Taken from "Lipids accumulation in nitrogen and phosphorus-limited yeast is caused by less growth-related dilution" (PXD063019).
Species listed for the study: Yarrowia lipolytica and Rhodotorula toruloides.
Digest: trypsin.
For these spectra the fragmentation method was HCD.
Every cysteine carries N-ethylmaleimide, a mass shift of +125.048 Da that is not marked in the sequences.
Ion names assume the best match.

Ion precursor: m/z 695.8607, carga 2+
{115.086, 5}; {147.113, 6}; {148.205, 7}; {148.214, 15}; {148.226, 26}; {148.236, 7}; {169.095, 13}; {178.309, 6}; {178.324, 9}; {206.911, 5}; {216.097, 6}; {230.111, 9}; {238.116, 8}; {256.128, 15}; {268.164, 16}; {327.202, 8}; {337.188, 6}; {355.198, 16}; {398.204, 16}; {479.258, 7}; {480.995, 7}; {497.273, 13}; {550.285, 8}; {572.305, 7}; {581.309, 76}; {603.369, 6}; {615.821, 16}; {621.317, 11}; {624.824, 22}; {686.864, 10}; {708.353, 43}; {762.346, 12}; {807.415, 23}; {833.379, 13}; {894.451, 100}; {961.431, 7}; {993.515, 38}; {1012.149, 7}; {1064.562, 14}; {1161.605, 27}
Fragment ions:
* 147.113 = y1
* 550.285 = y6
* 621.317 = y7
* 708.353 = y8
* 807.415 = y9
* 894.451 = y10
* 993.515 = y11
* 1064.562 = y12
* 1161.605 = y13
* 581.309 = y13++
* 624.824 = y14++
* 230.111 = b3
* 398.204 = b5
* 497.273 = b6
* 572.305 = y13-H2O++
* 615.821 = y14-H2O++
* 479.258 = b6-H2O
* 115.086 = a2
* 686.864 = p-H2O++
* 169.095 = internal-PA
* 238.116 = internal-ASP-H2O
* 256.128 = internal-ASP
* 268.164 = internal-PAV
* 355.198 = internal-SPAV
Rank 1: AASPAVSVSASSSAAK (0.99)
Precursor error: -2.2 ppm | Matched intensity: 78% | Measured neutral mass: 1389.707 Da | Stretches of unproven order: S11-A15